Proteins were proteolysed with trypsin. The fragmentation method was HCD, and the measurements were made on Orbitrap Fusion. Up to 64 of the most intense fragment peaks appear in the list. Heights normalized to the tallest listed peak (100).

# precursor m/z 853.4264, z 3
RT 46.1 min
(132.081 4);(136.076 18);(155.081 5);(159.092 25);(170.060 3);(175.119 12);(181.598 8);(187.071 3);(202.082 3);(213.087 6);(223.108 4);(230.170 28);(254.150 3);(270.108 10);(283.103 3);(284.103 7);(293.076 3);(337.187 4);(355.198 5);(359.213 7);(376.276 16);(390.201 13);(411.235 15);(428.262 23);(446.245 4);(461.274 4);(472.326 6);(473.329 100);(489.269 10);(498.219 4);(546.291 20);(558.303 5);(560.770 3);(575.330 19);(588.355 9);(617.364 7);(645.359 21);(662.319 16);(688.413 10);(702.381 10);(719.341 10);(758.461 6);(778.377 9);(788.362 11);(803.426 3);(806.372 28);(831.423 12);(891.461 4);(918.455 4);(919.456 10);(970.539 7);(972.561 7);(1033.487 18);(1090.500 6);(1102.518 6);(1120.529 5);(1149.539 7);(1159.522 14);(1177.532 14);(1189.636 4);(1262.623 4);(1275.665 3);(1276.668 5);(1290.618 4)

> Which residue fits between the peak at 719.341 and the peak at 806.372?
Taking the difference yields 87.031, in agreement with serine (S), residue mass 87.032.

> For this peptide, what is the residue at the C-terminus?
That is arginine (R).

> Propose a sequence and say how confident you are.
[+229.1629]-ESTDGSINSYSSEGNLIFPGVR
ID confidence: secure, 99%
Could also be: none close

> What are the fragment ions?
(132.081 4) ?;(136.076 18) Imm-Y;(155.081 5) ?;(159.092 25) ?;(170.060 3) ?;(175.119 12) y(1);(181.598 8) ?;(187.071 3) ?;(202.082 3) ?;(213.087 6) ?;(223.108 4) ?;(230.170 28) whole tag;(254.150 3) int(PGV);(270.108 10) ?;(283.103 3) ?;(284.103 7) ?;(293.076 3) ?;(337.187 4) ?;(355.198 5) ?;(359.213 7) b(1);(376.276 16) ?;(390.201 13) ?;(411.235 15) y(4)-NH3;(428.262 23) y(4);(446.245 4) b(2);(461.274 4) ?;(472.326 6) ?;(473.329 100) ?;(489.269 10) ?;(498.219 4) ?;(546.291 20) ?;(558.303 5) y(5)-NH3;(560.770 3) ?;(575.330 19) y(5);(588.355 9) ?;(617.364 7) ?;(645.359 21) ?;(662.319 16) b(4);(688.413 10) y(6);(702.381 10) ?;(719.341 10) b(5);(758.461 6) ?;(778.377 9) a(6);(788.362 11) b(6)-H2O;(803.426 3) ?;(806.372 28) b(6);(831.423 12) ?;(891.461 4) a(7);(918.455 4) ?;(919.456 10) b(7);(970.539 7) ?;(972.561 7) y(9);(1033.487 18) ?;(1090.500 6) ?;(1102.518 6) b(9)-H2O;(1120.529 5) b(9);(1149.539 7) ?;(1159.522 14) ?;(1177.532 14) ?;(1189.636 4) ?;(1262.623 4) ?;(1275.665 3) y(12);(1276.668 5) y(12) 13C;(1290.618 4) ?

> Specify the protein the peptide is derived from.
Regulating synaptic membrane exocytosis protein 1 (Rims1, Q9JIR4), residues 1411 to 1432.

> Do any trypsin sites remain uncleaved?
No missed sites.

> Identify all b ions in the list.
b1, b2, b4, b5, b6, b7 and b9.